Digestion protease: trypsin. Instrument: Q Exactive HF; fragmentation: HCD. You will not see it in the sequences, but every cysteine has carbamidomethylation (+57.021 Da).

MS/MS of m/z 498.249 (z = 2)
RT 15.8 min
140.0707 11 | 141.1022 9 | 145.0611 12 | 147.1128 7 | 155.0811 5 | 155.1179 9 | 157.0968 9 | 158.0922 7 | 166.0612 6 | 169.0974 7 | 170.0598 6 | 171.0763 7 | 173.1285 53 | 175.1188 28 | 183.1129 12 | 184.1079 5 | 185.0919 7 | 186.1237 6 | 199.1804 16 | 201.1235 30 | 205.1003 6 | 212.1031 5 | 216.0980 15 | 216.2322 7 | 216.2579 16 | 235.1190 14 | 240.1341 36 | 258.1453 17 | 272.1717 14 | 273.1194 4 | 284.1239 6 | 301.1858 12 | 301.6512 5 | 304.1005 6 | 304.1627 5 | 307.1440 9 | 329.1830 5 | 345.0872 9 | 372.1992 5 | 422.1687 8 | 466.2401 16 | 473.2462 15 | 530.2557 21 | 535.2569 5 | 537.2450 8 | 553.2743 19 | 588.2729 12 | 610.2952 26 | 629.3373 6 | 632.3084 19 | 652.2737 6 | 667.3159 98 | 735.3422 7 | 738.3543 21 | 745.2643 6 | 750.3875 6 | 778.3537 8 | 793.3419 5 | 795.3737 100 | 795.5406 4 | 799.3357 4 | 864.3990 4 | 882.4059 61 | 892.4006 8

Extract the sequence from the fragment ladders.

The precursor appears at m/z 498.249 with charge 2+; its neutral mass is 994.483 Da.

y ions in order from the C-terminus, measured from water plus a proton (19.018):
y1 175.1188: +156.1010 = R
y ion 466.2401: +291.1213 = possibly Q + Y (order not shown)
y ion 553.2743: +87.0342 = S
y ion 610.2952: +57.0209 = G
y ion 667.3159: +57.0207 = G
y ion 738.3543: +71.0384 = A
y ion 795.3737: +57.0194 = G
y ion 882.4059: +87.0322 = S
From the last y ion to the intact peptide (MH+): 113.08 = L/I

b series, read from the N-terminus, starting from a proton (1.007):
b2 201.1235: +200.1162 = possibly L/I + S, or T + V (order not shown)
b3 258.1453: +57.0218 = G
b4 329.1830: +71.0377 = A
b ion 530.2557: +201.0727 = possibly N + S (order not shown)

Reading, N- to C-terminus: LSGAGGS<291.1213>R (unresolved stretches are given as masses). Read L as L or I.

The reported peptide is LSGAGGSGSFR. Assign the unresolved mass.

The gap of 291.1213 is GSF, calculated 291.122.
Total: 994.483 Da calculated, 994.483 Da from the precursor.

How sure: 99%
Assignments: 175.1188 -> y1 +R | 466.2401 -> y4 +GSF | 553.2743 -> y5 +S | 610.2952 -> y6 +G | 667.3159 -> y7 +G | 738.3543 -> y8 +A | 795.3737 -> y9 +G | 882.4059 -> y10 +S | 201.1235 -> b2 +LS | 258.1453 -> b3 +G | 329.1830 -> b4 +A | 530.2557 -> b7 +GGS | 158.0922 -> y1-17 | 535.2569 -> y5-18 | 778.3537 -> y9-17 | 864.3990 -> y10-18 | 183.1129 -> b2-18 | 240.1341 -> b3-18 | 173.1285 -> a2 | 301.1858 -> a4 | 145.0611 -> int. SG | 216.0980 -> int. SGA | 273.1194 -> int. SGAG